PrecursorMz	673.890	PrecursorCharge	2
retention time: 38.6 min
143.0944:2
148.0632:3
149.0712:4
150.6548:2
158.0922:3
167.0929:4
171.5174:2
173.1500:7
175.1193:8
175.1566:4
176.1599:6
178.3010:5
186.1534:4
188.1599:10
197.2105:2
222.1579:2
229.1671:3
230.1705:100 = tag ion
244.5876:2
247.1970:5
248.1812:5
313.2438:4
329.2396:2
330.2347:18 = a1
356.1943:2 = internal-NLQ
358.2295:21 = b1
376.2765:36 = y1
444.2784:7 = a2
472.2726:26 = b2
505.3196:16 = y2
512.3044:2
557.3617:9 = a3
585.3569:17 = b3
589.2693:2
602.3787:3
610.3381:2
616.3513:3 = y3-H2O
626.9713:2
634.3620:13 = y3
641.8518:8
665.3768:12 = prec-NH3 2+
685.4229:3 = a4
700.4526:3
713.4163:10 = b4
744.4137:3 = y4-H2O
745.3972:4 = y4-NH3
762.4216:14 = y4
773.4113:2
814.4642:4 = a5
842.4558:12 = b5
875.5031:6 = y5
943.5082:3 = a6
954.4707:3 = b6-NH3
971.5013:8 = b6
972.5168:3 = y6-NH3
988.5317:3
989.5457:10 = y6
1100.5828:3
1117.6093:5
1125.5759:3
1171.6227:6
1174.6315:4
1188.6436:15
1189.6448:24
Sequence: [TMT6plex]-QNLQEEK[TMT6plex], 0.99
Molecular formula: C52[13C]8H101N13[15N]2O19
Cleavages seen: 6 of 6
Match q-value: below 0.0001
From protein: FAS-associated factor 2 (Faf2, Q3TDN2)
Protein positions: 337-343
Species: Mus musculus
Observed mass: 1345.765 Da
Residues the ladder does not order: none

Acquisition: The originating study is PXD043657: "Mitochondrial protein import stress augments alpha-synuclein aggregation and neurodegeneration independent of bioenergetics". The analysed material came from Mus musculus. Experimental condition: material: spinal cord, Triton X-100 insoluble fraction; extract: 0.5% Triton X-100 insoluble fraction. The sample was digested using trypsin. Data were collected on Orbitrap Fusion Lumos.